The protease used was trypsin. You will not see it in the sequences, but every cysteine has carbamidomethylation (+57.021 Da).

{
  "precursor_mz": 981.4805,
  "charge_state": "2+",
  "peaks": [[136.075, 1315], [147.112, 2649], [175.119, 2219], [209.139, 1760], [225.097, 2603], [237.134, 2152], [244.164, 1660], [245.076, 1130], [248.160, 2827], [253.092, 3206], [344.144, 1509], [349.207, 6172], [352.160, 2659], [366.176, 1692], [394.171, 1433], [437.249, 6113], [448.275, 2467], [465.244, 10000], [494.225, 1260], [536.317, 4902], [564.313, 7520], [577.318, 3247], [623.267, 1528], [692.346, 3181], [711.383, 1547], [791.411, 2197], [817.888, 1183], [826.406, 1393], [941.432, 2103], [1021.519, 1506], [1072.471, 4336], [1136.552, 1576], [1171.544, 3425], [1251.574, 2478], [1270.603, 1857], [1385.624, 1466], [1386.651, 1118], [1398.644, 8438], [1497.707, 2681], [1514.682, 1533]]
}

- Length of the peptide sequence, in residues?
  17 residues long.

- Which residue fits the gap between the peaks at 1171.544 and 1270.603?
  Spacing 99.059 -> valine (V), residue mass 99.068.

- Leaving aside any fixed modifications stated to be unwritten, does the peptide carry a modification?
  None.

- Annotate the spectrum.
  147.112 -> y1 +K; 248.160 -> y2 +T; 349.207 -> y3 +T; 448.275 -> y4 +V; 577.318 -> y5 +E; 692.346 -> y6 +D; 791.411 -> y7 +V; 1021.519 -> y9 +MV; 1136.552 -> y10 +D; 1251.574 -> y11 +D; 1398.644 -> y12 +F; 1497.707 -> y13 +V; 817.888 -> y14(2+) +H; 465.244 -> b4; 564.313 -> b5 +V; 711.383 -> b6 +F; 826.406 -> b7 +D; 941.432 -> b8 +D; 1072.471 -> b9 +M; 1171.544 -> b10 +V; 1270.603 -> b11 +V; 1385.624 -> b12 +D; 1514.682 -> b13 +E; 437.249 -> a4; 536.317 -> a5; 209.139 -> internal HV-CO; 225.097 -> internal DH-CO; 237.134 -> internal HV; 245.076 -> internal DE; 253.092 -> internal DH; 344.144 -> internal VDE; 352.160 -> internal DHV; 366.176 -> internal LDH

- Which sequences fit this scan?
  VLDHVFDDMVVDEVTTK
Confidence in the match: 99%

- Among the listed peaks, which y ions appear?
  y1, y2, y3, y4, y5, y6, y7, y9, y10, y11, y12, y13 and y14.